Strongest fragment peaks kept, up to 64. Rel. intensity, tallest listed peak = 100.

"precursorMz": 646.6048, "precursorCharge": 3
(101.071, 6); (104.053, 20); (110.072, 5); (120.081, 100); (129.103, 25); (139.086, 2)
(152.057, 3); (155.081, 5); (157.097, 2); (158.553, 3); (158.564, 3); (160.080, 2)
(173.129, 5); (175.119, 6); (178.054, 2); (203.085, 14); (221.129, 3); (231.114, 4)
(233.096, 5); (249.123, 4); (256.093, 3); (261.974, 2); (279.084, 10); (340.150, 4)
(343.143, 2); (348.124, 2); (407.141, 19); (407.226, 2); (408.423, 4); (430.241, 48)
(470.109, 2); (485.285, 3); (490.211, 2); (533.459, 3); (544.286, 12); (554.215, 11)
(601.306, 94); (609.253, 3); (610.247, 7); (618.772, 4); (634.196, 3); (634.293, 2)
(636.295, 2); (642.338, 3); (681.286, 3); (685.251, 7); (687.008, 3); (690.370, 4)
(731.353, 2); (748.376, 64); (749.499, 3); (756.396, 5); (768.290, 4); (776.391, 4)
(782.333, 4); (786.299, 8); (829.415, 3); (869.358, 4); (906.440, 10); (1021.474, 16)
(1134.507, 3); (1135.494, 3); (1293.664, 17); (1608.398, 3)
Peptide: M[Oxidation]MQFMTMDGTFGNPASR, probability 0.50 or MM[Oxidation]QFMTMDGTFGNPASR, probability 0.45
The peaks do not settle the modification site.
Protein: Cysteine desulfurase IscS (iscS, P0A6B9)
Peak annotations for the leading candidate:
* 120.081 = imm. F
* 601.306 = y6
* 748.376 = y7
* 430.241 = y4
* 104.053 = imm. M
* 407.141 = b3
* 1021.474 = y10
* 544.286 = y5
* 554.215 = b4
* 906.440 = y9
* 279.084 = b2
* 786.299 = b6
* 685.251 = b5
* 175.119 = y1
* 101.071 = imm. Q
* 233.096 = internal-MT
* 768.290 = b6-H2O
* 618.772 = y12-NH3++
* 249.123 = internal-TF
* 231.114 = internal-TF-H2O
* 221.129 = internal-TF-CO
* 1135.494 = y11-NH3
* 1134.507 = y11-H2O
* 731.353 = y7-NH3
* 490.211 = b4-CH4SO
* 343.143 = b3-CH4SO
* 348.124 = internal-TMD

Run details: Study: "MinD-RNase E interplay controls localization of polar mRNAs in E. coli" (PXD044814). Organism of origin: Escherichia coli. Conditions of this sample: strain: chi1488 (minicell-producing); material: minicells (cell poles); extract: anti-GFP pull-down of MS2-GFP-bound RNA, on-bead tryptic digest. enzyme=trypsin. The peptides were measured on Q Exactive Plus. Fragments with a clear isotope pattern were recalculated as singly charged ions.